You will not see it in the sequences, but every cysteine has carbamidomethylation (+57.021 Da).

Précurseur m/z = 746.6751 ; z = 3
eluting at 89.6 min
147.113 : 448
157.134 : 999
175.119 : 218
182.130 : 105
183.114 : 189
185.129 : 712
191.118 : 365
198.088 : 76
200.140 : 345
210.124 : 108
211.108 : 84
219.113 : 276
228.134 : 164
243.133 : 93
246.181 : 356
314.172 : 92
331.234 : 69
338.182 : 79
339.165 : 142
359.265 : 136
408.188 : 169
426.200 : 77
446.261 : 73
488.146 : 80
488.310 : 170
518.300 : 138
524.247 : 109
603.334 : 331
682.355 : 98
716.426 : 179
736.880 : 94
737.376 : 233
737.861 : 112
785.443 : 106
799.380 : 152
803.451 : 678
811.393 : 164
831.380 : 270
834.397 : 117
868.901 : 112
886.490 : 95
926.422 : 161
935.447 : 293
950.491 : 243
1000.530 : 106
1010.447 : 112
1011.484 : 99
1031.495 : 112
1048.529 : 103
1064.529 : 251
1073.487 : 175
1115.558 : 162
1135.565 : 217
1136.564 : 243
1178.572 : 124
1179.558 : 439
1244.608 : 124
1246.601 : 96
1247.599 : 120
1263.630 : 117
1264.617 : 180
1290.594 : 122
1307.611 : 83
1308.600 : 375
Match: FAGSVDPTM(ox)DKFN(deam)SSIAYDR
Estimated confidence: 85%
Runners-up: other (15%)
Mods: oxidation on M9 and deamidation on N13 | Elemental formula: C97H144N24O35S | Theoretical neutral mass: 2236.9947 Da | Precursor error: +3.9 ppm | From protein: Argininosuccinate lyase (Asl, P20673) | Location: 13-32 | Neutral mass: 2237.003 Da
Fragment ions:
147.113 : 448 ?
157.134 : 999 ?
175.119 : 218 y1
182.130 : 105 ?
183.114 : 189 ?
185.129 : 712 ?
191.118 : 365 a2
198.088 : 76 ?
200.140 : 345 ?
210.124 : 108 ?
211.108 : 84 ?
219.113 : 276 b2
228.134 : 164 ?
243.133 : 93 ?
246.181 : 356 ?
314.172 : 92 ?
331.234 : 69 ?
338.182 : 79 ?
339.165 : 142 ?
359.265 : 136 ?
408.188 : 169 ?
426.200 : 77 ?
446.261 : 73 ?
488.146 : 80 ?
488.310 : 170 ?
518.300 : 138 ?
524.247 : 109 y4
603.334 : 331 ?
682.355 : 98 ?
716.426 : 179 ?
736.880 : 94 ?
737.376 : 233 ?
737.861 : 112 ?
785.443 : 106 ?
799.380 : 152 y14-CH4SO^2+
803.451 : 678 ?
811.393 : 164 y7
831.380 : 270 y14^2+
834.397 : 117 ?
868.901 : 112 ?
886.490 : 95 ?
926.422 : 161 y8
935.447 : 293 ?
950.491 : 243 ?
1000.530 : 106 ?
1010.447 : 112 y18^2+
1011.484 : 99 ?
1031.495 : 112 ?
1048.529 : 103 ?
1064.529 : 251 ?
1073.487 : 175 y9
1115.558 : 162 ?
1135.565 : 217 ?
1136.564 : 243 ?
1178.572 : 124 ?
1179.558 : 439 ?
1244.608 : 124 ?
1246.601 : 96 ?
1247.599 : 120 ?
1263.630 : 117 ?
1264.617 : 180 ?
1290.594 : 122 ?
1307.611 : 83 ?
1308.600 : 375 ?

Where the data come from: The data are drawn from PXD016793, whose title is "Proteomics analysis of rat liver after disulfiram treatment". Organism: Rattus norvegicus. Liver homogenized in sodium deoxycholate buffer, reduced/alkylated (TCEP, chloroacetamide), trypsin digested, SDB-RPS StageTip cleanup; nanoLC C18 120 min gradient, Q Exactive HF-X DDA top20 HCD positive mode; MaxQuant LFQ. The sample: strain: Sprague-Dawley; material: liver; treatment: disulfiram; dose: 100 mg/kg body weight; medium: standard diet; time: 12 weeks. Peptides were generated by digestion with trypsin. For these spectra the fragmentation method was HCD.